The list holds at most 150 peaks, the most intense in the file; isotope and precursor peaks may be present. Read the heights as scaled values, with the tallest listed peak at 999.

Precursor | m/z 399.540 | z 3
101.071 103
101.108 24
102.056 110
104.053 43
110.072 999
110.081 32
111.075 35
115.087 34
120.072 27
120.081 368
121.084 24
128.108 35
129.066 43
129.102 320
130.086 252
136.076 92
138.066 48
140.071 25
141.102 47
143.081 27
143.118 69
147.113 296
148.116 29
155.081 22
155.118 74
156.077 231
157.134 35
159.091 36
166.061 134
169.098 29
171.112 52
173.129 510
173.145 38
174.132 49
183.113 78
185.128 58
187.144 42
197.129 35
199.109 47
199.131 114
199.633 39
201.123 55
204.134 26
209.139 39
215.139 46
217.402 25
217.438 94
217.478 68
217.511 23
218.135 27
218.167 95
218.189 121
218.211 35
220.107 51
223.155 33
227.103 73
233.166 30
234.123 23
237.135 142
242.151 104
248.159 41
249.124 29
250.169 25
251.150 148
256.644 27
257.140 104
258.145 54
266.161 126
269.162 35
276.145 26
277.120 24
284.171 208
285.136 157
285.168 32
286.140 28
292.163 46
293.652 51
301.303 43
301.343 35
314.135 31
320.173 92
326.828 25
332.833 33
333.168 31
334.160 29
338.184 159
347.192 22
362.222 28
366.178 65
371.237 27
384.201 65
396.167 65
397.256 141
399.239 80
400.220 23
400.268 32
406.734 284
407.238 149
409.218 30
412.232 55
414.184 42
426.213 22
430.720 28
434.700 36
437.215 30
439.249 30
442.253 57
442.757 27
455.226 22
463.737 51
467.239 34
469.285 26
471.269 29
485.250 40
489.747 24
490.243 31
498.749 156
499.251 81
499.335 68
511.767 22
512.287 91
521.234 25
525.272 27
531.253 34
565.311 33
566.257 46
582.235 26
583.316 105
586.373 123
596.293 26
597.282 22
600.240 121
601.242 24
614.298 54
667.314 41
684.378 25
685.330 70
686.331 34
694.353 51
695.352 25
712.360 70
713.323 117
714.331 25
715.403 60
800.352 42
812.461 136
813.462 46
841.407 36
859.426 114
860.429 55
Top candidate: TVHFEADLHK
Confidence: near certain, 99%
Could also be: none close
Mods: none | Formula: C54H81N15O16 | Calculated mass: 1195.5986 Da | Intensity explained: 57% | Source protein: Calmin (Clmn, Q8C5W0) | Observed mass: 1195.598 Da
Assigned peaks: 110.072: H immonium, 173.129: a2, 120.081: F immonium, 129.102: y1-H2O, 147.113: y1, 130.086: y1-NH3, 284.171: y2, 338.184: b3, 285.136: internal HF, 498.749: y8 2+, 251.150: internal LH, 237.135: internal VH, 397.256: y3, 266.161: y2-H2O, 859.426: y7, 199.131: y3 2+, 102.056: E immonium, 583.316: y5, 257.140: internal HF-CO, 320.173: b3-H2O, 512.287: y4, 499.251: y8 2+ iso1, 183.113: b2-H2O, 712.360: y6, 685.330: b6, 366.178: internal DLH, 384.201: internal VHF, 860.429: y7 iso1, 201.123: b2, 614.298: b5, 694.353: y6-H2O, 174.132: a2 iso1, 292.163: y5 2+, 800.352: b7, 667.314: b6-H2O, 485.250: b4, 199.633: y3 2+ iso1, 209.139: internal VH-CO, 841.407: y7-H2O, 111.075: H immonium iso1, 467.239: b4-H2O, 686.331: b6 iso1, 332.833: y8 3+, 223.155: internal LH-CO, 565.311: y5-H2O, 333.168: y8 3+ iso1, 490.243: y8-NH3 2+, 437.215: internal ADLH, 334.160: b6-H2O 2+, 249.124: internal FE-CO, 148.116: y1 iso1, 286.140: internal HF iso1, 256.644: y4 2+, 695.352: y6-H2O iso1, 101.108: K immonium, 277.120: internal FE, 121.084: F immonium iso1, 489.747: y8-H2O 2+, 234.123: b4-H2O 2+

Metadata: The origin of the sample is Mus musculus. Experimental condition: strain: C57BL/10J; extract: SDS lysate, MED FASP LysC and trypsin digest. Peptides were produced with trypsin as the protease. Instrument and fragmentation method: Q Exactive HF, HCD.